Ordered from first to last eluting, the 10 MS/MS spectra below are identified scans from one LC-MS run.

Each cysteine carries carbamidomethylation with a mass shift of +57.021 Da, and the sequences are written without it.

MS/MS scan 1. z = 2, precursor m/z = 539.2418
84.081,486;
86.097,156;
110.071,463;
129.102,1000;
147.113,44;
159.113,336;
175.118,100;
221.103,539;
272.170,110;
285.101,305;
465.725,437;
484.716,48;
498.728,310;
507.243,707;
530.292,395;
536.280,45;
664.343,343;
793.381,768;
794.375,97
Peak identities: 175.118 (y1 +R), 272.170 (y2 +P), 536.280 (y4 +YT), 664.343 (y5 +Q), 793.381 (y6 +E), 465.725 (y7++ +H), 285.101 (b2 +M[Oxidation]H), 221.103 (b2-CH4SO), 507.243 (p-CH4SO++), 110.071 (Imm-H)
Ranking: {"M[Oxidation]HEQYTPR": "almost certain, 99%"}
Calculated monoisotopic mass: 1076.4709 Da; Protein's organism: Pseudomonas putida; Precursor neutral mass: 1076.469 Da; Residues whose order the peaks leave open: Y5-T6

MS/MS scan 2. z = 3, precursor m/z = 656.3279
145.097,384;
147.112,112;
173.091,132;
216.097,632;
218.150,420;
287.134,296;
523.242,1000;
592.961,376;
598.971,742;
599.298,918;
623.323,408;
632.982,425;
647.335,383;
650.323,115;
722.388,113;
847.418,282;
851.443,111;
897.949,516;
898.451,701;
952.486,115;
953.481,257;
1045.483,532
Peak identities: 147.112 (y1 +K), 218.150 (y2 +A), 647.335 (y6), 1045.483 (y10), 523.242 (y10++), 847.418 (y16++), 897.949 (y17++ +T), 173.091 (b2 +AT), 145.097 (a2), 650.323 (p-H2O+++), 898.451 (y17++ M+1)
Ranking: {"ATTGTYKKAPGEDDNSIAK": "highly likely, 90%"}
Calculated monoisotopic mass: 1965.9643 Da; Protein's organism: Pseudomonas putida; Precursor neutral mass: 1965.962 Da; Residues whose order the peaks leave open: A1-T2, G4-A9, P10-D13, D14-I17
Looks chimeric with: TNAATEVGAHGGPK [z=2] - 216.097 (b2), 287.134 (b3), 623.323 (y7), 722.388 (y8), 952.486 (y10)

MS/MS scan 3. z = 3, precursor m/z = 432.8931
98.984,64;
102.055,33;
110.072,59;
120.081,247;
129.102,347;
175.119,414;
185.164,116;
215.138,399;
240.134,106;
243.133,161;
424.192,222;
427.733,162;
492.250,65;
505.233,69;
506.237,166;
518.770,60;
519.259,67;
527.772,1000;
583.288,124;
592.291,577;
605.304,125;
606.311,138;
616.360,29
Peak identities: 175.119 (y1 +R), 427.733 (y7++), 492.250 (y8++ +E), 527.772 (y9++ +A), 592.291 (y10++ +E), 243.133 (b2 +LE), 518.770 (y9-H2O++), 519.259 (y9-NH3++), 583.288 (y10-H2O++), 215.138 (a2), 102.055 (Imm-E), 110.072 (Imm-H)
Ranking: {"LEAELHTGRDR": "almost certain, 99%"}
Calculated monoisotopic mass: 1295.6582 Da; Protein's organism: Pseudomonas putida; Precursor neutral mass: 1295.657 Da; Residues whose order the peaks leave open: L5-D10

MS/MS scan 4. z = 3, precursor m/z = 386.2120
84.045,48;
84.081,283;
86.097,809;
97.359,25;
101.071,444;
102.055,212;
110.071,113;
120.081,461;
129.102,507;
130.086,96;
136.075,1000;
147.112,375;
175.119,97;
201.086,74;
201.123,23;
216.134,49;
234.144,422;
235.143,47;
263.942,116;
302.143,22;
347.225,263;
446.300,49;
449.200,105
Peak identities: 147.112 (y1 +K), 234.144 (y2 +S), 347.225 (y3 +L), 446.300 (y4 +V), 449.200 (b4), 129.102 (y1-H2O), 130.086 (y1-NH3), 216.134 (y2-H2O), 201.086 (AE internal), 201.123 (LS internal), 84.045 (Imm-E-H2O), 84.081 (Imm-K-NH3), 86.097 (Imm-L/I), 102.055 (Imm-E), 120.081 (Imm-F), 136.075 (Imm-Y)
Ranking: {"FTAEVYVLSK": "almost certain, 99%"}
Calculated monoisotopic mass: 1155.6176 Da; Precursor neutral mass: 1155.614 Da; Residues whose order the peaks leave open: F1-E4, V5-Y6

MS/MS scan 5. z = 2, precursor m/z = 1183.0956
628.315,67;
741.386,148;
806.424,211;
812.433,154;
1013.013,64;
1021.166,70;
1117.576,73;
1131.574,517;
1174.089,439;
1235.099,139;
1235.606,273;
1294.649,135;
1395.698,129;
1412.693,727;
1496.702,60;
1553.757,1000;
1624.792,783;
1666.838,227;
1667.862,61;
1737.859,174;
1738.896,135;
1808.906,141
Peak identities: 806.424 (y6), 1131.574 (y9 +PID), 1294.649 (y10 +Y), 1395.698 (y11 +T), 1553.757 (y13 +GT), 1624.792 (y14 +A), 1737.859 (y15 +L), 1808.906 (y16 +A), 1117.576 (y21++), 628.315 (b7), 741.386 (b8 +L), 812.433 (b9 +A), 1174.089 (p-H2O++)
Ranking: {"MPLGSAALAGTTYPIDRELTCK": "highly likely, 90%"}
Calculated monoisotopic mass: 2364.1818 Da; Protein's organism: Pseudomonas putida; Precursor neutral mass: 2364.177 Da; Residues whose order the peaks leave open: P2-A6, G10-T11, P14-D16, R17-K22

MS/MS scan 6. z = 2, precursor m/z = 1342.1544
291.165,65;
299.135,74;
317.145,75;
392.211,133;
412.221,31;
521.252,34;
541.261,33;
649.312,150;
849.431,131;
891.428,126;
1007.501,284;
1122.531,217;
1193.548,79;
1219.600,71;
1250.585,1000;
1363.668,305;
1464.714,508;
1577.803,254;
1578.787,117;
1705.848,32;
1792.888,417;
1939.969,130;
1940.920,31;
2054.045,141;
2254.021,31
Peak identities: 291.165 (y3 +SGK), 392.211 (y4 +T), 521.252 (y5 +E), 649.312 (y6 +Q), 849.431 (y8 +SL), 1007.501 (y10 +GT), 1122.531 (y11 +D), 1193.548 (y12 +A), 1250.585 (y13 +G), 1363.668 (y14 +L), 1464.714 (y15 +T), 1577.803 (y16 +L), 1705.848 (y17 +Q), 1792.888 (y18 +S), 1939.969 (y19 +F), 317.145 (b3 +SQT), 891.428 (b8), 1219.600 (b11 +SQL), 299.135 (b3-H2O), 412.221 (b4-H2O), 541.261 (b5-H2O)
Ranking: {"SQTIEANFSQLTLGADGTSLQETSGK": "almost certain, 99%"}
Calculated monoisotopic mass: 2682.2984 Da; Protein's organism: Pseudomonas putida; Precursor neutral mass: 2682.294 Da; Residues whose order the peaks leave open: S1-T3, I4-N7, G17-T18, S19-L20, S24-K26

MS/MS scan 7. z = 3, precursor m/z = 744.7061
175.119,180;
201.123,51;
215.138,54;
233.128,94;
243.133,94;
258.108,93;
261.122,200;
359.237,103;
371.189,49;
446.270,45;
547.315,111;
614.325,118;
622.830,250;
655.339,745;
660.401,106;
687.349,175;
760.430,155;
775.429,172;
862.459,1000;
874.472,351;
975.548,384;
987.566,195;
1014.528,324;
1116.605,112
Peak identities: 175.119 (y1 +R), 446.270 (y4 +GIT), 547.315 (y5 +T), 660.401 (y6 +L), 775.429 (y7 +D), 862.459 (y8 +S), 975.548 (y9 +I)
Ranking: {"EHKITEVECMISDLTGITR": "highly likely, 90%"}
Calculated monoisotopic mass: 2231.0926 Da; Protein's organism: Pseudomonas putida; Precursor neutral mass: 2231.096 Da; Residues whose order the peaks leave open: E1-M10, G16-T18

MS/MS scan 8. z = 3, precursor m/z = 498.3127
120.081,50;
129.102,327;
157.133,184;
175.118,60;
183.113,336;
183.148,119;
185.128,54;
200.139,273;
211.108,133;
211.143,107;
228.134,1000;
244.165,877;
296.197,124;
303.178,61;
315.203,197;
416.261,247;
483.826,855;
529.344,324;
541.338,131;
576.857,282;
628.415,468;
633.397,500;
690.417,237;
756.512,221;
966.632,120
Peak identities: 175.118 (y1 +R), 303.178 (y3 +GA), 416.261 (y4 +L), 529.344 (y5 +I), 628.415 (y6 +V), 756.512 (y7 +K), 966.632 (y9 +PL), 483.826 (y9++), 541.338 (y10++ +D), 576.857 (y11++ +A), 633.397 (y12++ +I), 690.417 (y13++ +N), 228.134 (b2 +LN), 211.108 (b2-NH3), 200.139 (a2), 157.133 (IA-CO internal), 183.148 (PL-CO internal), 185.128 (IA internal), 211.143 (PL internal)
Ranking: {"LNIADPLKVILGAR": "almost certain, 99%"}
Calculated monoisotopic mass: 1491.9137 Da; Protein's organism: Pseudomonas putida; Precursor neutral mass: 1491.916 Da; Residues whose order the peaks leave open: P6-L7, G12-A13

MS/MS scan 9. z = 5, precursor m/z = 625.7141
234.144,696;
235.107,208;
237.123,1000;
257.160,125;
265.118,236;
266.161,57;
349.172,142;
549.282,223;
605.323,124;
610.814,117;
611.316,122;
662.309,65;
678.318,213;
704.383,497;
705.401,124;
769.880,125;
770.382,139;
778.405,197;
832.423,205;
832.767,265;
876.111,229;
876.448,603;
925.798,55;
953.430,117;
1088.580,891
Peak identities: 234.144 (y2 +SK), 349.172 (y3 +D), 549.282 (y5 +TV), 678.318 (y6 +E), 1088.580 (y10), 778.405 (y14++), 832.423 (y23+++), 876.111 (y24+++ +M), 265.118 (b2 +YT), 704.383 (y13-NH3++), 769.880 (y14-NH3++), 237.123 (a2), 235.107 (SF internal), 266.161 (HK internal), 770.382 (y14-NH3++ M+1), 876.448 (y24+++ M+1)
Ranking: {"YTSFMDALRDANALMAHKPLSIETVDSK": "highly likely, 90%"}
Calculated monoisotopic mass: 3123.5369 Da; Protein's organism: Pseudomonas putida; Precursor neutral mass: 3123.534 Da; Residues whose order the peaks leave open: Y1-T2, S3-F4, D6-L14, M15-K18, P19-I22, T24-V25, S27-K28

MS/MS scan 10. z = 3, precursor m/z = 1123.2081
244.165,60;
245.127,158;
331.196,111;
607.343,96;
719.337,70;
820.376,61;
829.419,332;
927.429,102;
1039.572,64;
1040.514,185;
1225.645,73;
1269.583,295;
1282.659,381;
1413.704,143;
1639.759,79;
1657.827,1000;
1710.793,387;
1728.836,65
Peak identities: 244.165 (y2 +PK), 331.196 (y3 +S), 607.343 (y5 +YL), 1039.572 (y9), 1225.645 (y11 +GE), 1282.659 (y12 +G), 1413.704 (y13 +M), 1657.827 (y15 +PF), 829.419 (y15++), 927.429 (b9), 1040.514 (b10 +L), 1269.583 (b13 +GGD), 719.337 (b15++ +PA), 1639.759 (b17 +MA), 820.376 (b17++), 1710.793 (b18 +A), 245.127 (PF internal)
Ranking: {"GHGFSAQELLGGDPAMAAPFMGGEFATIYLSPK": "highly likely, 90%"}
Calculated monoisotopic mass: 3366.6053 Da; Protein's organism: Pseudomonas putida; Precursor neutral mass: 3366.602 Da; Residues whose order the peaks leave open: G1-L9, G11-D13, P14-A15, M16-A17, P19-F20, G23-E24, F25-I28, Y29-L30, P32-K33

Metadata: Organism of origin: Pseudomonas putida KT2440. Sample conditions: strain: PaW85 (KT2440 isogenic); material: whole cells; genotype: rluA deletion; medium: M9 glucose + casamino acids; time: mid-log phase. Protease used: trypsin. Instrument: LTQ Orbitrap XL.